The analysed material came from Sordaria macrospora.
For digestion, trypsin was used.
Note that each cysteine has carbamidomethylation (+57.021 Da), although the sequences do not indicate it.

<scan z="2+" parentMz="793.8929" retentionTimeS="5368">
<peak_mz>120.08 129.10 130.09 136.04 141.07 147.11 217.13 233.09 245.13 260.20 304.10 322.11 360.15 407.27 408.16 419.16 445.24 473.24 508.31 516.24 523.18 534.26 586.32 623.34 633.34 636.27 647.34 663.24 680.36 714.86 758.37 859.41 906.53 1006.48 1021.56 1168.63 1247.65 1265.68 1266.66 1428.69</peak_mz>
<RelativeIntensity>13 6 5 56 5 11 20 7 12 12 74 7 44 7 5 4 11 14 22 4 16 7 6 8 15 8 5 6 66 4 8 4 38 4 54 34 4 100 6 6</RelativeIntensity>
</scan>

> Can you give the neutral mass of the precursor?
1585.771 Da; that is (m/z − 1.00728) times 2.

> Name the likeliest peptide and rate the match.
GTM(diox)PFDILGDTFLK
Estimated confidence: 0.90
Next best: nothing close

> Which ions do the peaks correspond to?
  1265.68 y11
  304.10 b3-H2O
  680.36 y6
  1021.56 y9
  360.15 int(PFD)
  906.53 y8
  1168.63 y10
  508.31 y4
  217.13 int(PF-CO)
  523.18 int(M(diox)PFD)
  633.34 y11++
  473.24 int(PFDI)
  120.08 immonium F
  245.13 int(PF)
  260.20 y2
  147.11 y1
  623.34 y5
  322.11 b3
  407.27 y3
  129.10 y1-H2O
  586.32 int(PFDIL)
  1428.69 y12
  663.24 b6-H2O
  141.07 b2-H2O
  130.09 y1-NH3
  408.16 int(M(diox)PF)
  419.16 b4
  714.86 y12++

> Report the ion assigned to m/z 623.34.
At m/z 623.34 the ion is y5, which denotes the last 5 residues (DTFLK), charge 1+.

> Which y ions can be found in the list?
y1, y2, y3, y4, y5, y6, y8, y9, y10, y11 and y12.

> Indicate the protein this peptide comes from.
Peptidase A1 domain-containing protein (SMACR_07843, A0A8S8ZLD4), residues 414 to 427.